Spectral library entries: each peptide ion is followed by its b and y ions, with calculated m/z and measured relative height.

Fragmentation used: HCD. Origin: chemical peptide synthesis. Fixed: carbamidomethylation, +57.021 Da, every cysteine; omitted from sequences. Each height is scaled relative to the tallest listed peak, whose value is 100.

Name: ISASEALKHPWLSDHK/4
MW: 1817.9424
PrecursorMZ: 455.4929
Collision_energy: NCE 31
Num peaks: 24
147.113 78 y1
201.123 47 b2
284.172 100 y2
441.727 64 y7^2
486.231 23 y4
510.257 9 y8^2
516.604 14 y13^3
540.283 33 y14^3
558.286 6 b15^3
569.293 31 y15^3
574.304 18 y9^2
599.315 53 y5
610.825 7 b11^2
630.846 13 y10^2
666.365 49 y11^2
667.367 17 b12^2
672.356 5 b7
730.886 13 y12^2
768.396 9 b14^2
774.402 54 y13^2
785.394 27 y6
809.920 6 y14^2
882.447 57 y7
1019.506 18 y8

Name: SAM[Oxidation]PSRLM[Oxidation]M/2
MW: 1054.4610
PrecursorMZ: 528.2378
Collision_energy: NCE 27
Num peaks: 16
150.058 3 y1
159.076 8 b2
297.094 3 y2
306.112 9 b3
375.685 2 y6^2
380.195 1 b7^2
410.178 1 y3
449.203 30 y7^2
453.712 4 b8^2
566.279 2 y4
646.298 1 b6
653.311 3 y5
750.364 100 y6
759.382 2 b7
897.399 10 y7
906.417 1 b8

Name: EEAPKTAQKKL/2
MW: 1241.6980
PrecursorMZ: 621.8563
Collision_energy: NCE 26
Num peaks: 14
259.092 19 b2
260.197 38 y2
330.130 10 b3
388.292 6 y3
457.295 29 y8^2
492.814 46 y9^2
556.309 100 b10^2
557.335 22 y10^2
688.435 6 y6
727.362 5 b7
855.421 9 b8
913.583 37 y8
983.516 32 b9
984.620 9 y9

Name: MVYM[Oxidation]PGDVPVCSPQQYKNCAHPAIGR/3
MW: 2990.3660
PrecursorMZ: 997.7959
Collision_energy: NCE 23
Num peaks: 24
175.119 1 y1
231.116 8 b2
232.140 2 y2
394.180 19 b3
513.314 6 y5
541.215 21 b4
562.293 1 y10^2
650.373 2 y6
810.316 2 b7
820.410 3 y14^2
863.926 4 y15^2
881.441 1 y8
909.384 5 b8
943.941 4 y16^2
995.484 2 y9
1042.002 43 y18^2
1091.536 12 y19^2
1149.049 2 y20^2
1177.560 4 y21^2
1226.086 100 y22^2
1299.604 6 y23^2
1380.624 1 b24^2
1381.136 5 y24^2
1639.812 1 y14